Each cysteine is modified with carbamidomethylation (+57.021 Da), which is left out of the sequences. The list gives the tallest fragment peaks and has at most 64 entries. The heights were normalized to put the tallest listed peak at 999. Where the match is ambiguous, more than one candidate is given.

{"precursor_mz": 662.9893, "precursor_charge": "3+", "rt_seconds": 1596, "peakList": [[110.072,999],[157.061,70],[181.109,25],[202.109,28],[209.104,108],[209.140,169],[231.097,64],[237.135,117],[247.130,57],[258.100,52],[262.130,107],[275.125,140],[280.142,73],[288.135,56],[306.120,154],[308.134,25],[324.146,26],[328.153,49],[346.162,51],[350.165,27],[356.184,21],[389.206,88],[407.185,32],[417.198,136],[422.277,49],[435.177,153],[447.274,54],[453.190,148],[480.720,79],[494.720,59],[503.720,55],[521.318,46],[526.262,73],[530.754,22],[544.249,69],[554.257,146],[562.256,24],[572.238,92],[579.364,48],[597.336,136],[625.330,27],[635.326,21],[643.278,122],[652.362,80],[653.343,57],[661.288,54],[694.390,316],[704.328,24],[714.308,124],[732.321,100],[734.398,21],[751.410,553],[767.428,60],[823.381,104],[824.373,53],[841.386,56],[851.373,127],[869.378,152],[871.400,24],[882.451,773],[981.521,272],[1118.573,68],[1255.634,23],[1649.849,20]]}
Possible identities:
  EWHHAAHHVMGPPLRPD | 99%
Modifications: none; Molecular formula: C89H127N29O22S; Intensity explained: 77%; Backbone bonds with an ion: 10 of 16; Protein: Dihydropyrimidinase (DPYS, Q14117); Protein positions: 288-304; Species: Homo sapiens
Annotated peaks:
231.097: y2
597.336: y5
694.390: y6
751.410: y7
882.451: y8
981.521: y9
1118.573: y10
1255.634: y11
453.190: b3
661.288: b5
732.321: b6
869.378: b7
503.720: b8^2
435.177: b3-18
572.238: b4-18
643.278: b5-18
714.308: b6-18
851.373: b7-18
494.720: b8-18^2
544.249: b9-18^2
288.135: a2
704.328: a6
841.386: a7
181.109: int. HA-28
209.104: int. HA
209.140: int. HV-28
237.135: int. HV
247.130: int. HH-28
275.125: int. HH
280.142: int. HAA
324.146: int. WH
346.162: int. HHA
417.198: int. HHAA
110.072: imm(H)

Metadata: The biological source of the sample is Homo sapiens. Peptides were fragmented with HCD.